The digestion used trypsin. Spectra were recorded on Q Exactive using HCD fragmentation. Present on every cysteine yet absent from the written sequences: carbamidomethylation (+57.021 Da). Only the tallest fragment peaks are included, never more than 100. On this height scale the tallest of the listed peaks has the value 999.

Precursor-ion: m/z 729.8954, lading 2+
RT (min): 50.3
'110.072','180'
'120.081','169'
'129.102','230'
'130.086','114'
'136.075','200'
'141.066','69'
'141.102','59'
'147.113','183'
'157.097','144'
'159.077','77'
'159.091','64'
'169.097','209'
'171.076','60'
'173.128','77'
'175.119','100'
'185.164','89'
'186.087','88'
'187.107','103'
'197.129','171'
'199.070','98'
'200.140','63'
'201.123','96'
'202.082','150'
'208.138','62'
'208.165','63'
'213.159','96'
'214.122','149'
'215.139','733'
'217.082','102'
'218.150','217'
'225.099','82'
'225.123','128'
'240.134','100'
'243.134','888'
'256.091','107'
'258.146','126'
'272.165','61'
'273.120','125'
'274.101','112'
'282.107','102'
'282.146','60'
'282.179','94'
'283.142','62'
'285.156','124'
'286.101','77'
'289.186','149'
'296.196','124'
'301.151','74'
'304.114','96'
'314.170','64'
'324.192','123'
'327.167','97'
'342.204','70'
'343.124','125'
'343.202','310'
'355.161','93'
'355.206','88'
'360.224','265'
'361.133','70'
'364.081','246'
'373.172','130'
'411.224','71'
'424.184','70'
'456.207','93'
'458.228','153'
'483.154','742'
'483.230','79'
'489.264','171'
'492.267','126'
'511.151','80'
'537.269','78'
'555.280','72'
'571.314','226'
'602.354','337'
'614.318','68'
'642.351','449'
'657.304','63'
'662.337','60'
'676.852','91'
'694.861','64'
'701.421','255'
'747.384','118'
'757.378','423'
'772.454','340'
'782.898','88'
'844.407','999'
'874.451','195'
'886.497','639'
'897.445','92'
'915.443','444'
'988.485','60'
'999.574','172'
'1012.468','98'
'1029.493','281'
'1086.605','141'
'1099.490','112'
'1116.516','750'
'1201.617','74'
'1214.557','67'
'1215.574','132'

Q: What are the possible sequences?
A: VGTDSINAVLEAAAK 99%

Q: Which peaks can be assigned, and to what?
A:
886.50 y9
772.45 y8
602.35 y6
343.20 y4-NH3
360.22 y4
701.42 y7
129.10 a2
218.15 y2
147.11 y1
999.57 y10
489.26 y5
289.19 y3
157.10 b2
1086.61 y11
373.17 b4
258.15 b3
285.16 int(NAV)
130.09 y1-NH3
274.10 int(GTD)
256.09 int(GTD-H2O)
240.13 b3-H2O
304.11 int(TDS)
201.12 y2-NH3
355.16 b4-H2O
286.10 int(TDS-H2O)
555.28 b6-H2O
342.20 y7-H2O^2
361.13 int(GTDS)
314.17 int(LEA)
200.14 y2-H2O
272.17 y3-NH3

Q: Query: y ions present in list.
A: y1, y2, y3, y4, y5, y6, y7, y8, y9, y10 and y11.

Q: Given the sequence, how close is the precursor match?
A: Using the theoretical m/z of 729.8936, one obtains an error of +2.5 ppm.

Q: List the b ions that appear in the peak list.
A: b2, b3 and b4.

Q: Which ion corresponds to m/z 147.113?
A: You are looking at y1 at m/z 147.113, which corresponds to the last residue (K), charge 1+.